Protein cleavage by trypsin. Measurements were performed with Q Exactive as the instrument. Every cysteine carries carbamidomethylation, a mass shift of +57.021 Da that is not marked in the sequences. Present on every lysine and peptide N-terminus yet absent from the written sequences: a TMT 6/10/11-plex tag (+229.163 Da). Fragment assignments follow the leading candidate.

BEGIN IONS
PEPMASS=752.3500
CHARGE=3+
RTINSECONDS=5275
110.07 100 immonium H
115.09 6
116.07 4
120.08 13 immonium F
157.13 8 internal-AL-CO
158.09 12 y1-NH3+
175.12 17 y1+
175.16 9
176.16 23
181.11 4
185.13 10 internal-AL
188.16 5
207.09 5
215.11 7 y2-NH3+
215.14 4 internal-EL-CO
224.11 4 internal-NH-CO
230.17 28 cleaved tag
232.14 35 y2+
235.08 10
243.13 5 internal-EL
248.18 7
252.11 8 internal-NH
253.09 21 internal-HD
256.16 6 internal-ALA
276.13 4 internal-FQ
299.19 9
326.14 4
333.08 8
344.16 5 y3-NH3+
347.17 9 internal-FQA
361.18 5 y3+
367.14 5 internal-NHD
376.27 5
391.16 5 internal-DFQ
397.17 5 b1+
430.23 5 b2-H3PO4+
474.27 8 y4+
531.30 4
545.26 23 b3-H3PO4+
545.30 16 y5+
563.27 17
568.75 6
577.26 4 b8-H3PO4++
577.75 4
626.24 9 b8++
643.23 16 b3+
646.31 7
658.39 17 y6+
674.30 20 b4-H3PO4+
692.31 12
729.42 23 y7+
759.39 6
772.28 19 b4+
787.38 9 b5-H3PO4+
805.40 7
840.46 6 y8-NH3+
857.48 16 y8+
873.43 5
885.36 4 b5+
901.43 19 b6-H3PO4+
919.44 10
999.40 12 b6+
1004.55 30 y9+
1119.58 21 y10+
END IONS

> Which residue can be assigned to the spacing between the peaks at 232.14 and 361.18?
They sit 129.04 apart, and that matches glutamate (E) (residue mass 129.04).

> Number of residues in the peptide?
It contains 17 residues.

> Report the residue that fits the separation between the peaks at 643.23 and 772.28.
Gap 129.05: glutamate (E), residue mass 129.04.

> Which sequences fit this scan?
S[+79.9663]MDELNHDFQALALEGR
ID confidence: 99%

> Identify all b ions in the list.
b1, b3, b4, b5, b6 and b8.

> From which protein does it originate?
Pumilio homolog 1 (PUM1, Q14671), residues 124 to 140.